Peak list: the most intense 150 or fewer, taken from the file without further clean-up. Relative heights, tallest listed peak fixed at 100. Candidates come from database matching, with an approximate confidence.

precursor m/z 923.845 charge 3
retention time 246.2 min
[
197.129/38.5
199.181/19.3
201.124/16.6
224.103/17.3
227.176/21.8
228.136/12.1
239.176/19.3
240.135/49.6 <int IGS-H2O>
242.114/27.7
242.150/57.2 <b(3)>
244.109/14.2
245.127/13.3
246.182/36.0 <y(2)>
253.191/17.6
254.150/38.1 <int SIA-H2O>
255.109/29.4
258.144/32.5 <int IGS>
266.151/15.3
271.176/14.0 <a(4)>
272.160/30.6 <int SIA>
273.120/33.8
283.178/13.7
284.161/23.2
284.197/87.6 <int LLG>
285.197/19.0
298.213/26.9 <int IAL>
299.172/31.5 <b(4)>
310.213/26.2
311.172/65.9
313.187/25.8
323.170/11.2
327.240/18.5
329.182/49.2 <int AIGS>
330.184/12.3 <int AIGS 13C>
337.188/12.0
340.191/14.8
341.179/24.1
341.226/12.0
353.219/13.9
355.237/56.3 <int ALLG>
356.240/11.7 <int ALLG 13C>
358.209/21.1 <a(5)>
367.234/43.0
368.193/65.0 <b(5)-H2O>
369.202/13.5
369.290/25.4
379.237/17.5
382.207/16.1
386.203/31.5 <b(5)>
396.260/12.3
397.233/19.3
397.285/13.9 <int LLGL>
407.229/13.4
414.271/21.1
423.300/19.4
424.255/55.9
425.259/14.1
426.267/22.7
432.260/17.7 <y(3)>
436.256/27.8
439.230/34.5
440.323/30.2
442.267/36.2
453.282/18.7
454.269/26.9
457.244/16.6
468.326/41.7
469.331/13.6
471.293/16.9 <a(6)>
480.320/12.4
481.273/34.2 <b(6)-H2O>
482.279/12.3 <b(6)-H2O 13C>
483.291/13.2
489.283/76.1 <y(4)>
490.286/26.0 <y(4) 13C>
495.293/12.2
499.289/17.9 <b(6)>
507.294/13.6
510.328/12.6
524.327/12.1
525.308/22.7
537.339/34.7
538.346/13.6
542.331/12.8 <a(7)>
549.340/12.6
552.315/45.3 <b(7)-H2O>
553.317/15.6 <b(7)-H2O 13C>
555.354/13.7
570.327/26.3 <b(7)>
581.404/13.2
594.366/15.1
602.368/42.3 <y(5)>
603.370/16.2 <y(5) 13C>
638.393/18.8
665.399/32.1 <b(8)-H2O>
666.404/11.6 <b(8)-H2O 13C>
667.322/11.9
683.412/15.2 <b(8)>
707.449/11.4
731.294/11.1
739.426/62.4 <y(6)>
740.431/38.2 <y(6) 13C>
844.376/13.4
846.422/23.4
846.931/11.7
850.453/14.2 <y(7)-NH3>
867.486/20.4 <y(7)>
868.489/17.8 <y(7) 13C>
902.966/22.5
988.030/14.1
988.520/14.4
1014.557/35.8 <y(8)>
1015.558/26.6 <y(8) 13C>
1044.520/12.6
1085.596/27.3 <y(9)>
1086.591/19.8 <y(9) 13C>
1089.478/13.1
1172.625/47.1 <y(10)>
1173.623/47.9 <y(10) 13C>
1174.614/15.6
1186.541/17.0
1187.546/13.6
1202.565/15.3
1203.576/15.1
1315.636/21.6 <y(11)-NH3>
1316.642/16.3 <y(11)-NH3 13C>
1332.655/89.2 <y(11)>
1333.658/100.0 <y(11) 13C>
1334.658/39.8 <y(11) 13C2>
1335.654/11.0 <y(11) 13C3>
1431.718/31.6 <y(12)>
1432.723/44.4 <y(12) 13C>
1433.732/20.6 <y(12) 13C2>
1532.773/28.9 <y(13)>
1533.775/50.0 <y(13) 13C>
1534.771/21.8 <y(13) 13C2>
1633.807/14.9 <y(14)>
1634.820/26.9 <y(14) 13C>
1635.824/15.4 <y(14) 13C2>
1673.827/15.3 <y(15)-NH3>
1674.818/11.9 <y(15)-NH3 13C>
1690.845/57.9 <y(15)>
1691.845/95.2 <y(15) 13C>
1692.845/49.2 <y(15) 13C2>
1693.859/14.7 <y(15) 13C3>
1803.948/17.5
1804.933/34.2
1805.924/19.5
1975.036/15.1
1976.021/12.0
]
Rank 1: GAIGSIALLGLLGTTVC[Carbamidomethyl]SAFQHLGWVK
Confidence: very strong
Calculated mass: 2768.5047 Da
Explained intensity: 57%
Bonds covered: 20 of 26
Protein: Microsomal glutathione S-transferase 3 (MGST3, A0ABI7W1S3)
Neutral mass: 2768.513 Da
Order not shown by the fragments: G1-I3, L9-L12, V26-K27

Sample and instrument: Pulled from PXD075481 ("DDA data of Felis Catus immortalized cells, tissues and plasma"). The sample was sourced from Felis catus. Resource study building a PeptideAtlas of the domestic cat proteome from immortalized feline cell lines, several tissues and serum using DDA proteomics. Tissues come from a single healthy cat, acquired as technical replicate runs; the aim is identification coverage, not comparison between groups. Recorded for this sample: material: brain tissue; health: healthy. The protease here was trypsin. The peptide ions were fragmented by HCD; the mass spectrometer was Q Exactive HF.